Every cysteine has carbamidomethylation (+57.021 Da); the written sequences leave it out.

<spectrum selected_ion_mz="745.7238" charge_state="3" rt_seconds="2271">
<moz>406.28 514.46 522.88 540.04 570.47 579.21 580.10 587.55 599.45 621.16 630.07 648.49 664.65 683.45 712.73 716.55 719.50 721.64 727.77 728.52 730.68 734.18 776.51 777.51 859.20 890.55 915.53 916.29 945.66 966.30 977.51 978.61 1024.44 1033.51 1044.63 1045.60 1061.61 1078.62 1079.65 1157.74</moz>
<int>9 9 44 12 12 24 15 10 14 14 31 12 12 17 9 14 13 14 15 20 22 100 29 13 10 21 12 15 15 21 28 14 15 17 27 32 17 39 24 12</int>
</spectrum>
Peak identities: y(4) 406.28, y(6) +EI 648.49, y(7) +A 719.50, y(8) +G 776.51, y(9) +N 890.55, y(10) +S 977.51, y(11) +T 1078.62, y(11)^2 540.04, b(6) 716.55, b(8) +N[Deamidated]N 945.66, b(9) +V 1044.63, b(9)^2 522.88, b(10) +L 1157.74, b(11)^2 +T 630.07, b(13)^2 +SN 730.68, b(16)^2 +GAE 859.20, b(17)^2 +I 915.53, b(18)^2 +T 966.30, y(11)-17 1061.61, y(12)-18^2 587.55, b(10)-18^2 570.47, b(11)-18^2 621.16, b(12)-18^2 664.65, b(13)-18^2 721.64, y(8) 13C 777.51, y(10) 13C 978.61, y(11) 13C 1079.65
Candidate: AVIERFN[Deamidated]NVLTSNGAEITGTK
Certainty: less likely, 30%
Other possibilities: AVIER[Deamidated]FNNVLTSNGAEITGTK - less likely, 30%; AVIERFNN[Deamidated]VLTSNGAEITGTK - less likely, 30%
The site of the modification is ambiguous.
Organism: Bacillus subtilis; Precursor neutral mass: 2234.150 Da

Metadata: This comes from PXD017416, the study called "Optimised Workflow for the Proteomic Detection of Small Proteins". The sample originates from Bacillus subtilis subsp. subtilis str. 168. Sample conditions: strain: 168 trp+; material: cells (intracellular proteins); extract: Lys-C digest; method: LTQ Orbitrap Elite, CID. Fragment ions were generated by CID. Expect fragment mass errors of up to 0.5 m/z.